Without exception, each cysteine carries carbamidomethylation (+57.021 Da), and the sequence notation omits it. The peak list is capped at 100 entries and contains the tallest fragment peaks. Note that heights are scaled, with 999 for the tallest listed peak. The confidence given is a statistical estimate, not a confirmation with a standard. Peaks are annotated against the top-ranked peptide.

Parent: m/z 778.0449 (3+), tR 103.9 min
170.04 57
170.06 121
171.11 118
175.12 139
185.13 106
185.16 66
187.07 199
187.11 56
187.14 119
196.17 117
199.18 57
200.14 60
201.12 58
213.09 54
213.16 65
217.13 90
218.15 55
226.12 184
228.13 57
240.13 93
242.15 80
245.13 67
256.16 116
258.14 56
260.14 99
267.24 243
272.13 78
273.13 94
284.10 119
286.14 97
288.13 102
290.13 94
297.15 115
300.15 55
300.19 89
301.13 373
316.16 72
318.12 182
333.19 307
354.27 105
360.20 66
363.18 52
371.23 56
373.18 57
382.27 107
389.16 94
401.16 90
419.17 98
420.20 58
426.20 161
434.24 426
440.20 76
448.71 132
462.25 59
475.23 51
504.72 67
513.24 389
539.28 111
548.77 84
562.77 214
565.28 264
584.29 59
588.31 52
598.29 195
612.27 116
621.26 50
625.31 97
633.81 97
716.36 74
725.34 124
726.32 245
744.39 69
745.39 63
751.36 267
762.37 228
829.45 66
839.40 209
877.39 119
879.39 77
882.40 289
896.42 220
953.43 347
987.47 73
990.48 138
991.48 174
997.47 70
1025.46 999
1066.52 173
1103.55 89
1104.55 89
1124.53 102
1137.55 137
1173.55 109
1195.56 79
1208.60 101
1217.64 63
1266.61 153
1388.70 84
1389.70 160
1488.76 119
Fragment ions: 333.19: y2 +WK; 434.24: y3 +T; 565.28: y4 +M; 751.36: y5 +W; 882.40: y6 +M; 953.43: y7 +A; 1066.52: y8 +L; 1137.55: y9 +A; 1208.60: y10 +A; 301.13: b2 +YH; 612.27: b5 +PDV; 726.32: b6 +N; 839.40: b7 +L; 420.20: b7(2+); 896.42: b8 +G; 448.71: b8(2+); 1025.46: b9 +E; 513.24: b9(2+); 1124.53: b10 +V; 562.77: b10(2+); 1195.56: b11 +A; 598.29: b11(2+); 1266.61: b12 +A; 633.81: b12(2+); 316.16: y2-NH3; 440.20: b8-NH3(2+); 504.72: b9-NH3(2+); 273.13: a2; 997.47: a9; 171.11: internal LG; 185.13: internal AL; 187.07: internal GE; 200.14: internal NL-CO; 213.09: internal PD; 228.13: internal NL; 242.15: internal VAA; 256.16: internal AAL; 260.14: internal TW-CO; 286.14: internal GEV; 288.13: internal TW; 290.13: internal MW-CO; 300.15: internal LGE; 318.12: internal MW; 389.16: internal AMW; 401.16: internal WMT-H2O; 419.17: internal WMT; 426.20: internal PDVN; 539.28: internal PDVNL
Proposed peptides:
1) YHPDVNLGEVAALAMWMTWK, confident
Mods: none
Explained intensity: 63%
Cleavages seen: 15 of 19
Neutral mass: 2331.113 Da
Order not fixed by the main ion series: Y1-H2, P3-V5, W19-K20
Another precursor seems to contribute: FPQASVLVVGDLILDHYVMGR (3+), giving 175.12: y1; 245.13: b2; 363.18: y3; 373.18: b3; 462.25: y4; 625.31: y5; 762.37: y6; 877.39: y7; 990.48: y8; 1388.70: y12

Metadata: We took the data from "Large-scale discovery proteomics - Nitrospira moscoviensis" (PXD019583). Organism: Nitrospira moscoviensis. Recorded for this sample: run type: fraction series; strain: M-1; genome: NZ_CP011801.1; material: cells; medium: NOB mineral salts medium with nitrite; setting: membrane bioreactor, steady state; extract: soluble protein fraction, high pH reversed-phase fractionated; fraction: high pH fraction 8. Digestion was done with trypsin. MS/MS acquired on Q Exactive.